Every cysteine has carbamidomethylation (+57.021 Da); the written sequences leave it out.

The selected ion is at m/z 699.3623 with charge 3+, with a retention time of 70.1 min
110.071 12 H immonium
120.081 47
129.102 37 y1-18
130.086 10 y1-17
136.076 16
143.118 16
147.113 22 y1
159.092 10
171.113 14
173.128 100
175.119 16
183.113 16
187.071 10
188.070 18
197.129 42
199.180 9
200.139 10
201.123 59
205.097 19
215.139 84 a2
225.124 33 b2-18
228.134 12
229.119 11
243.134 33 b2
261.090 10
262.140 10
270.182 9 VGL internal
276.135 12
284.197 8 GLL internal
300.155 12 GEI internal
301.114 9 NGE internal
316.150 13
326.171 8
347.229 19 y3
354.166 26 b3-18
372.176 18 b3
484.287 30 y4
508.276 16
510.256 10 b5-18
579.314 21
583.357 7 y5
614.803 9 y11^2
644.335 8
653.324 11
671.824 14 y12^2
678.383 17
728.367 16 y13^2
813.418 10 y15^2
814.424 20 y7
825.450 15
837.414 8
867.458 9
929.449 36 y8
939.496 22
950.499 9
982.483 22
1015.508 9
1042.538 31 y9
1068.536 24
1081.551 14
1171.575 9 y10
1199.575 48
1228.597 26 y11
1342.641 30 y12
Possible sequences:
1) ELEVGLLNGEIDCAVHSLK, probability 99%
Intensity explained: 44%; Bond coverage: 14 of 18; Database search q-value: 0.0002; Precursor neutral mass: 2095.065 Da
Further peaks fit a co-eluting peptide: TVMENFVAFVDK (2+), giving 201.12 [b2]; 262.14 [y2]; 508.28 [y4]; 579.31 [y5]; 678.38 [y6]; 825.45 [y7]; 939.50 [y8]; 1068.54 [y9]; 1199.58 [y10]

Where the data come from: Proteolytic enzyme: trypsin. Instrument: Orbitrap Exploris 480, HCD.